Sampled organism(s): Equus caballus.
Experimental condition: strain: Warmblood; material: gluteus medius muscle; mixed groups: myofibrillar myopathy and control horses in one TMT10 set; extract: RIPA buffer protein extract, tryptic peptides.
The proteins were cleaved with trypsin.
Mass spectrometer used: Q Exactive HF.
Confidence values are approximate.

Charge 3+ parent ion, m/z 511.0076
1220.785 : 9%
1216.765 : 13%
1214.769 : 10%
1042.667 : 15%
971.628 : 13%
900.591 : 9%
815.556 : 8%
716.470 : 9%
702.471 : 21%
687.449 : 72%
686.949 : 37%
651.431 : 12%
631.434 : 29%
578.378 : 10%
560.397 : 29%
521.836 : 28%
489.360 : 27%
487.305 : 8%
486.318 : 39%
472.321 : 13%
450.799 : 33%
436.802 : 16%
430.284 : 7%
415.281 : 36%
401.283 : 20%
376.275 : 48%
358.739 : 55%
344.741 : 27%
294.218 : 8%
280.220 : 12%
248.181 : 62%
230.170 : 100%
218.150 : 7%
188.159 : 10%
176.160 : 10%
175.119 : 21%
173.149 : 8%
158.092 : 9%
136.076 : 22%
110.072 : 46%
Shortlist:
1) [+229.1629]-K[+229.1629]ELAAALK[+229.1629], probability 0.99
Error: -6.8 ppm | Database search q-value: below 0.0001 | Residues whose order the peaks leave open: none
Labelled peaks:
1220.785 : 9% (unknown)
1216.765 : 13% (unknown)
1214.769 : 10% (unknown)
1042.667 : 15% (b6)
971.628 : 13% (b5)
900.591 : 9% (b4)
815.556 : 8% (y6)
716.470 : 9% (b2)
702.471 : 21% (y5)
687.449 : 72% (unknown)
686.949 : 37% (unknown)
651.431 : 12% (unknown)
631.434 : 29% (y4)
578.378 : 10% (b7++)
560.397 : 29% (y3)
521.836 : 28% (b6++)
489.360 : 27% (y2)
487.305 : 8% (unknown)
486.318 : 39% (b5++)
472.321 : 13% (unknown)
450.799 : 33% (b4++)
436.802 : 16% (unknown)
430.284 : 7% (unknown)
415.281 : 36% (b3++)
401.283 : 20% (unknown)
376.275 : 48% (y1)
358.739 : 55% (b2++)
344.741 : 27% (unknown)
294.218 : 8% (b1++)
280.220 : 12% (unknown)
248.181 : 62% (unknown)
230.170 : 100% (cleaved tag)
218.150 : 7% (unknown)
188.159 : 10% (unknown)
176.160 : 10% (unknown)
175.119 : 21% (unknown)
173.149 : 8% (unknown)
158.092 : 9% (unknown)
136.076 : 22% (unknown)
110.072 : 46% (unknown)